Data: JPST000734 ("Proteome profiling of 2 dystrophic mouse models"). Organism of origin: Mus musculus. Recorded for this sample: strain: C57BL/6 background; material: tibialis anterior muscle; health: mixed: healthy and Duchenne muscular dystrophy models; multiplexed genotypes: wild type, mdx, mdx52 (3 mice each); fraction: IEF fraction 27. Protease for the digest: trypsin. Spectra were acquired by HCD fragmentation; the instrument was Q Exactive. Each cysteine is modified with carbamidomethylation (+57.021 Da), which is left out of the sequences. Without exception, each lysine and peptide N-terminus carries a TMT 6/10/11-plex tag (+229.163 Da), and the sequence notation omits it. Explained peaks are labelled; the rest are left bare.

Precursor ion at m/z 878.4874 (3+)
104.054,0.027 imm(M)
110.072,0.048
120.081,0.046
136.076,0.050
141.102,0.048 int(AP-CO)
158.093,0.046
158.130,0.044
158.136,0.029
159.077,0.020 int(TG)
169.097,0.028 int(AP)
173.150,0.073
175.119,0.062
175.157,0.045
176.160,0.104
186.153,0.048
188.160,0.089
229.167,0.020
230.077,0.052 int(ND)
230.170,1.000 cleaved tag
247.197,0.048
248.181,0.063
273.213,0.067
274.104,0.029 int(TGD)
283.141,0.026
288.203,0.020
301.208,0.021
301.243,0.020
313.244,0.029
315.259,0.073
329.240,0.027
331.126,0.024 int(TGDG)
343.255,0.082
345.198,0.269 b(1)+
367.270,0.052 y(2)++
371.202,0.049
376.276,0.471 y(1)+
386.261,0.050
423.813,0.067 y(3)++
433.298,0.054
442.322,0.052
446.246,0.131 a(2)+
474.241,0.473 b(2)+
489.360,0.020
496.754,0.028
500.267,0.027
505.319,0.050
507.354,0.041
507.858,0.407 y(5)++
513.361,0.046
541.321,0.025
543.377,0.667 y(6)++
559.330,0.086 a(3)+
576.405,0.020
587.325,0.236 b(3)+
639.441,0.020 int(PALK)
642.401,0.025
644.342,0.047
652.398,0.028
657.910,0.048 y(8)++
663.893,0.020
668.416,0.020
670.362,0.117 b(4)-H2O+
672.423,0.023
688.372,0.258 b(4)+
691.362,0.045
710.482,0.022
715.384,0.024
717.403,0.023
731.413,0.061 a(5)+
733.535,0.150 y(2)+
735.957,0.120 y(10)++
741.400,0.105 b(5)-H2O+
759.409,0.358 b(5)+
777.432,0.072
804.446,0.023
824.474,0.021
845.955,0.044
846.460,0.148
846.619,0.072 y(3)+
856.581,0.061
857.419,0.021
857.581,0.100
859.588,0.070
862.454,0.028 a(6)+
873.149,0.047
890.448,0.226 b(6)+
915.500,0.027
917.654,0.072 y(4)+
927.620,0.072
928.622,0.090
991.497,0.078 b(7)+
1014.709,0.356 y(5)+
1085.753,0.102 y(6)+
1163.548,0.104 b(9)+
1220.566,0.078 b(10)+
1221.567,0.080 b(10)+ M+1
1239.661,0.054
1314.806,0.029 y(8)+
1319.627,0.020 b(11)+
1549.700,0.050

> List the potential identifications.
  DEITAMTGDGVNDAPALKK (99%)

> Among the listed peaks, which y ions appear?
y1, y2, y3, y4, y5, y6, y8 and y10.

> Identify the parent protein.
Sarcoplasmic/endoplasmic reticulum calcium ATPase 1 (Atp2a1, Q8R429), residues 695 to 713 (not unique: other genes encoding it, 1).

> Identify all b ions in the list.
b1, b2, b3, b4, b5, b6, b7, b9, b10 and b11.

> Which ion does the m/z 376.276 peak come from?
It is y(1)+ at m/z 376.276: the last residue (K), charge 1+.